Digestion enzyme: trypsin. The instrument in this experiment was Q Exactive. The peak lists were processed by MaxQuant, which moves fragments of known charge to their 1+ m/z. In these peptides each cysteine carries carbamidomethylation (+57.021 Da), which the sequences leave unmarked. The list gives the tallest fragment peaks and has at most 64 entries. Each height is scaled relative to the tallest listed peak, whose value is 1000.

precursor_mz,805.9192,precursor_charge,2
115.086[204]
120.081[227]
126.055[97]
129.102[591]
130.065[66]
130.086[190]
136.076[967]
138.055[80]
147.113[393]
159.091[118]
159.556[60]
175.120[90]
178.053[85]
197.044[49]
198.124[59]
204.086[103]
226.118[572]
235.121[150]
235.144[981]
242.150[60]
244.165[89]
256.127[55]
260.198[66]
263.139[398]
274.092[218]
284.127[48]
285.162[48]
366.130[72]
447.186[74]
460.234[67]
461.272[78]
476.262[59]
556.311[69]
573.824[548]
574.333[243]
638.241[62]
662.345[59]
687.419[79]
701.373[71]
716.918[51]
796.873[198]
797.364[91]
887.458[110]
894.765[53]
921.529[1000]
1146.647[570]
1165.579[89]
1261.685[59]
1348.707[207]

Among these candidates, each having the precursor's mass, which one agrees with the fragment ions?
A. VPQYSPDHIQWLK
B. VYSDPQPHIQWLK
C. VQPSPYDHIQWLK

Choose B, VYSDPQPHIQWLK.

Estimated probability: 99%
What each peak is: 129.10 = y(1)-H2O | 130.09 = y(1)-NH3 | 136.08 = immonium Y | 147.11 = y(1) | 159.09 = immonium W | 198.12 = internal PQ-CO | 226.12 = internal PQ | 235.12 = internal PH | 235.14 = a(2) | 242.15 = internal IQ | 260.20 = y(2) | 263.14 = b(2) | 366.13 = internal YSD | 447.19 = b(4)-H2O | 460.23 = internal PQPH | 461.27 = y(7)(2+) | 476.26 = internal QPHI | 573.82 = y(9)(2+) | 574.33 = y(4) | 662.35 = internal PHIQW | 687.42 = y(5) | 701.37 = internal PQPHIQ | 921.53 = y(7) | 1146.65 = y(9) | 1165.58 = b(10) | 1261.69 = y(10) | 1348.71 = y(11)